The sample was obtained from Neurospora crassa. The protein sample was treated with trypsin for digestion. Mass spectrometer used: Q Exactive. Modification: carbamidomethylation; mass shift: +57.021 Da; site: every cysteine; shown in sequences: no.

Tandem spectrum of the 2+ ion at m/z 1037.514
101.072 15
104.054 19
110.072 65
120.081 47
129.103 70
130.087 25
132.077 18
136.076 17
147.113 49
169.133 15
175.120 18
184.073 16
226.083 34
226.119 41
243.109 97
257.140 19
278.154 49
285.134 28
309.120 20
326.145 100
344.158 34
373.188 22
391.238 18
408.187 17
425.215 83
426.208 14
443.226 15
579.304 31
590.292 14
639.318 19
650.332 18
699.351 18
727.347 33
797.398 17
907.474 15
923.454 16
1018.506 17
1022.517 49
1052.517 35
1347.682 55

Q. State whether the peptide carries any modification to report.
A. No modification to report.

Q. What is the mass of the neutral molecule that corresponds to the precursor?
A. It is 2073.013 Da, since (m/z − 1.00728) × 2 gives that value.

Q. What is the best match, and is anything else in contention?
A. NQTVFHPVEPQFAGMLMK
How sure: firm, 99%

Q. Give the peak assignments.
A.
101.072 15 Imm-Q
104.054 19 Imm-M
110.072 65 Imm-H
120.081 47 Imm-F
129.103 70 y1-H2O
130.087 25 y1-NH3
132.077 18 ?
136.076 17 ?
147.113 49 y1
169.133 15 ?
175.120 18 ?
184.073 16 ?
226.083 34 b2-NH3
226.119 41 int. PQ
243.109 97 b2
257.140 19 int. FH-CO
278.154 49 y2
285.134 28 int. FH
309.120 20 ?
326.145 100 b3-H2O
344.158 34 b3
373.188 22 int. PQF
391.238 18 y3
408.187 17 ?
425.215 83 b4-H2O
426.208 14 ?
443.226 15 b4
579.304 31 y5
590.292 14 b5
639.318 19 b11 2+
650.332 18 y6
699.351 18 ?
727.347 33 b6
797.398 17 y7
907.474 15 ?
923.454 16 ?
1018.506 17 ?
1022.517 49 y9
1052.517 35 b9
1347.682 55 y12

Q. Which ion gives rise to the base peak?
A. m/z 326.145 is b3-H2O: the first 3 residues (NQT), charge 1+ after loss of water.